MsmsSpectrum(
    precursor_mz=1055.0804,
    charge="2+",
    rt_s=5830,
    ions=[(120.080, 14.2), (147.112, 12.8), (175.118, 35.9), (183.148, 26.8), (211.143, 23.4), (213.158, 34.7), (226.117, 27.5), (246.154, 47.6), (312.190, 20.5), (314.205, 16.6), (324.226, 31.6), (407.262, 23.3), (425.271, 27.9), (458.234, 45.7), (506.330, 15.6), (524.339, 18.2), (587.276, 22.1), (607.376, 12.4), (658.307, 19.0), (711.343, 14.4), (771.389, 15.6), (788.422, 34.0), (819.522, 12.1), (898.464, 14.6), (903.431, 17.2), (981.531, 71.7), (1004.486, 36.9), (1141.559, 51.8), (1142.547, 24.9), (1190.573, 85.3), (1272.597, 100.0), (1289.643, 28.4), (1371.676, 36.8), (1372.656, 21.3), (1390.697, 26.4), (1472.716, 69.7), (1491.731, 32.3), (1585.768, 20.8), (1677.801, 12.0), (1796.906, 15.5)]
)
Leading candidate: LVTPILTVMC(cam)PILAEPDAR - confident
Formula: C94H161N23O27S2
Precursor mass error: +4.2 ppm
Intensity explained: 62%
Cleavages seen: 14 of 18
Measured neutral mass: 2108.146 Da
Explained peaks: 175.118 is y1; 183.148 is PI-CO internal; 211.143 is PI internal; 213.158 is b2; 246.154 is y2; 312.190 is TPI internal; 314.205 is b3; 324.226 is PIL internal; 425.271 is TPIL internal; 458.234 is y4; 506.330 is b5-H2O; 524.339 is b5; 587.276 is y5; 658.307 is y6; 771.389 is y7; 819.522 is b8-H2O; 898.464 is y16 2+; 981.531 is y9; 1141.559 is y10; 1272.597 is y11; 1371.676 is y12; 1472.716 is y13

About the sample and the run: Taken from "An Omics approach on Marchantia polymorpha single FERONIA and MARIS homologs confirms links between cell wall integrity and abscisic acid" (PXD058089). The sample material stems from Marchantia polymorpha. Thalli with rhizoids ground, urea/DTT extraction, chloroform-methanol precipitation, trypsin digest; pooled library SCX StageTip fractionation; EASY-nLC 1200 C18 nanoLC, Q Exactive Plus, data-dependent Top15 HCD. Sample conditions: run type: fraction series; material: thallus with rhizoids; pooled conditions: Tak-1, Tak-2, Mpfer-1, Mpmri-1; extract: strong cation exchange fractionation; fraction: SCX fraction 6. Digestion enzyme: trypsin. Precursors were fragmented using HCD; instrument: Q Exactive Plus.